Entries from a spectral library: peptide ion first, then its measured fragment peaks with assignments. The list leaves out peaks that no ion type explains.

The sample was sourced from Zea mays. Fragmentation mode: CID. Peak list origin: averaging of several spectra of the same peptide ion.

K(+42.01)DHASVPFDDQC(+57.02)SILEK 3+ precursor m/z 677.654
291.129	48	b5^2
360.144	145	internal PFD
375.191	44	y6^2
380.192	63	b7-H2O^2
389.231	75	y3
405.182	80	b3-H2O
475.174	118	internal PFDD
494.223	45	b4
496.728	98	y8^2
520.232	81	b9^2
563.247	137	b5-H2O
581.269	64	b5
589.352	127	y5
603.237	82	internal PFDDQ
652.333	93	a6
662.313	573	b6-H2O
663.306	133	b6-NH3
667.795	106	y11-NH3^2
671.635	76	precursor-H2O^3
680.325	999	b6
749.372	448	y6
860.410	54	y7-NH3
877.433	79	y7
924.444	123	b8
992.459	186	y8
1039.468	119	b9
1107.484	127	y9
1108.485	130	y9 13C
1154.497	129	b10
Chance of being right: 90%
Competing matches: (+42.01)-KDHASVPFDDQC(+57.02)SILEK, 5%

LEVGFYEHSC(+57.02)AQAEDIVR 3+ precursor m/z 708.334
243.130	173	b2
324.184	110	b3-H2O
387.269	89	y3
627.616	126	y16^3
627.956	168	y16^3 13C
711.301	90	b12^2
789.346	249	y13^2
891.385	628	y15^2
901.460	186	y8
940.919	999	y16^2
996.441	172	y17-H2O^2
1005.441	166	y17^2
Chance of being right: 99%

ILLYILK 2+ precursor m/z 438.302
227.170	114	b2
260.191	139	y2
373.275	233	y3
536.336	444	y4
649.419	999	y5
762.502	750	y6
Chance of being right: 99%

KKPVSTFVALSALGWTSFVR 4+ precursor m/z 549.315
421.249	166	y3
436.284	82	b4-NH3
444.267	103	b8^2
453.313	70	b4
479.780	154	b9^2
483.254	67	y8^2
508.278	593	y4
536.320	110	b10^2
570.830	128	b11-H2O^2
591.321	58	y5-H2O
606.345	115	b12-H2O^2
609.325	999	y5
615.351	102	b12^2
624.352	51	b6-NH3
641.388	101	b6
691.406	59	b14-H2O^2
700.410	163	b14^2
770.430	68	b7-H2O
788.459	90	b7
795.404	354	y6
834.418	133	y7-H2O
835.411	87	y7-NH3
852.422	827	y7
887.518	88	b8
958.556	125	b9
959.571	104	b9 13C
965.514	56	y8
1123.578	75	y10
1229.700	70	b12
Chance of being right: 99%

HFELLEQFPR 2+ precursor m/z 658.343
257.134	253	a2
285.128	166	b2
396.159	188	b3-H2O
414.167	123	b3
419.238	97	y3
527.251	73	b4
547.291	283	y4
640.334	126	b5
649.336	129	precursor-H2O^2
649.833	163	precursor-NH3^2
676.328	209	y5
769.370	108	b6
789.416	471	y6
897.435	94	b7
902.496	562	y7
1013.522	141	y8-H2O
1031.531	999	y8
1178.607	400	y9
Chance of being right: 99%

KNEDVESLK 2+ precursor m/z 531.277
260.189	44	y2
347.221	116	y3
355.160	25	b3-NH3
359.112	50	internal NED
372.177	46	b3
458.183	83	internal NEDV
469.187	25	b4-H2O
470.178	50	b4-NH3
473.178	37	internal EDVE
476.263	80	y4
477.259	34	y4 13C
487.208	85	b4
522.261	70	precursor-H2O^2
522.756	526	precursor-NH3^2
558.271	22	a5
569.245	23	b5-NH3
575.333	235	y5
586.271	142	b5
687.315	54	a6
690.356	197	y6
697.310	24	b6-H2O
698.292	32	b6-NH3
715.318	190	b6
774.359	35	a7
784.334	132	b7-H2O
785.318	121	b7-NH3
801.388	48	y7-H2O
802.343	282	b7
819.396	423	y7
887.434	45	a8
897.422	68	b8-H2O
898.407	60	b8-NH3
915.426	201	b8
916.417	140	y8-NH3
933.438	999	y8
Chance of being right: 99%